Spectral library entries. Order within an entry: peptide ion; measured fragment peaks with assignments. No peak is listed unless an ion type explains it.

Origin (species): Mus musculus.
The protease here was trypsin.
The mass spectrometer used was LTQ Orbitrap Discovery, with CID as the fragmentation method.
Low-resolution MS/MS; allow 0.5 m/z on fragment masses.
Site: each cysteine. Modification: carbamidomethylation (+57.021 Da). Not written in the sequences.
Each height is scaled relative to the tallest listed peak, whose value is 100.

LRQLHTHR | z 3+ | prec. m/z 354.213
#1 175.17 ... 43 <y1>
#2 253.18 ... 16 <b2-NH3>
#3 270.00 ... 6 <b2>
#4 275.93 ... 100 <y4(2+)>
#5 324.66 ... 15 <b5(2+)>
#6 413.36 ... 55 <y3>
#7 435.01 ... 19 <b7-H2O(2+)>
#8 443.96 ... 24 <b7(2+)>
#9 511.39 ... 31 <b4>
#10 550.37 ... 10 <y4>
#11 648.55 ... 7 <b5>
Match probability: 90%

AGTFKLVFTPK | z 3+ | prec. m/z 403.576
#1 120.12 ... 8 <Imm-F>
#2 244.00 ... 14 <y2>
#3 246.74 ... 18 <y4(2+)>
#4 296.05 ... 21 <y5(2+)>
#5 300.70 ... 12 <b6-H2O(2+)>
#6 345.16 ... 55 <y3>
#7 350.26 ... 88 <b7-H2O(2+)>
#8 359.19 ... 21 <b7(2+) or b4-H2O>
#9 416.45 ... 6 <y7(2+)>
#10 423.71 ... 28 <b8-H2O(2+)>
#11 487.18 ... 8 <b5-H2O>
#12 490.35 ... 21 <y8(2+)>
#13 492.15 ... 100 <y4>
#14 531.84 ... 9 <b10(2+) or y9-H2O(2+)>
#15 540.83 ... 52 <y9(2+)>
#16 569.23 ... 34 <y10(2+)>
#17 591.29 ... 12 <y5>
#18 618.18 ... 13 <b6>
#19 699.25 ... 22 <b7-H2O>
#20 717.38 ... 9 <b7>
Match probability: 99%

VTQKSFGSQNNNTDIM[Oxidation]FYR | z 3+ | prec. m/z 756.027
#1 485.41 ... 37 <y3>
#2 587.38 ... 14 <b11-H2O(2+)>
#3 596.20 ... 21 <b11(2+)>
#4 632.11 ... 35 <y4>
#5 653.23 ... 23 <b12(2+)>
#6 691.33 ... 17 <b6>
#7 694.96 ... 15 <b13-H2O(2+)>
#8 703.70 ... 21 <b13(2+)>
#9 716.66 ... 20 <y11(2+)>
#10 723.37 ... 61 <y18(3+)>
#11 860.28 ... 100 <y6>
#12 861.42 ... 26 <y6+i>
#13 891.49 ... 21 <b16(2+)>
#14 961.53 ... 68 <y7>
#15 963.41 ... 19 <b9>
#16 1037.57 ... 19 <b18-H2O(2+)>
#17 1075.39 ... 38 <y8>
Match probability: 99%